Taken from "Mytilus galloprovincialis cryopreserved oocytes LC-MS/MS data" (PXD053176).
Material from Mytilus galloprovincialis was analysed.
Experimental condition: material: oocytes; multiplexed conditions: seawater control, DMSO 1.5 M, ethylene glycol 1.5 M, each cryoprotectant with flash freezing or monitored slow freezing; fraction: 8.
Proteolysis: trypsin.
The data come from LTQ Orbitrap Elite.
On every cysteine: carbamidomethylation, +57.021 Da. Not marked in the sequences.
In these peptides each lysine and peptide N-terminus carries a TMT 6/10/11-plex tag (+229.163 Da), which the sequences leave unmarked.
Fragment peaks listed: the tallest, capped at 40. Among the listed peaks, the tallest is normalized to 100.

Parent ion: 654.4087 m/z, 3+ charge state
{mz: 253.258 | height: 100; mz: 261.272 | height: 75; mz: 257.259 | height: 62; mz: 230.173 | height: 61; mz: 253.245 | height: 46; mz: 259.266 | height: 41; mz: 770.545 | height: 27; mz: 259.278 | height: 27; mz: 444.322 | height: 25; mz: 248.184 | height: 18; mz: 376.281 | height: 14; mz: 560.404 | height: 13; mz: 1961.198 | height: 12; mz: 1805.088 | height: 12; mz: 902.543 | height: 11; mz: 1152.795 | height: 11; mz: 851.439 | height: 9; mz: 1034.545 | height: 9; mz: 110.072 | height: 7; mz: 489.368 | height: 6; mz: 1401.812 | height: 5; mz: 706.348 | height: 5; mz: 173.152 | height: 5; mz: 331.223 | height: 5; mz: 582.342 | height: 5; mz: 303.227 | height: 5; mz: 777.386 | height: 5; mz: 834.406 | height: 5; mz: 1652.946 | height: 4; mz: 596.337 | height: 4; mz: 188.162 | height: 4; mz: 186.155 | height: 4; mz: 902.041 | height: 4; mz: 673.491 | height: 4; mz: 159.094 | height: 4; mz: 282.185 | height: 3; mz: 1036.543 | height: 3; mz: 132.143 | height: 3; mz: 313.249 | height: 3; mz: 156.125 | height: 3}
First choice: TSCQAGKPLALK - fairly confident, 90%
Chemical formula: C78[13C]12H156N19[15N]3O23S
Error: +15.0 ppm
Intensity explained: 26%
Bonds covered: 9 of 11
From protein: Ran GTPase-activating protein 1 (MGAL_10B027878, A0A8B6EDH4)
Location: 12-23
Measured neutral mass: 1960.204 Da
What each peak is:
y1 376.281
y2 489.368
y3 560.404
y4 673.491
y5 770.545
b1 331.223
b4 706.348
b5 777.386
b6 834.406
b7++ 596.337
b9 1401.812
a1 303.227
precursor 1961.198
intact tag 230.173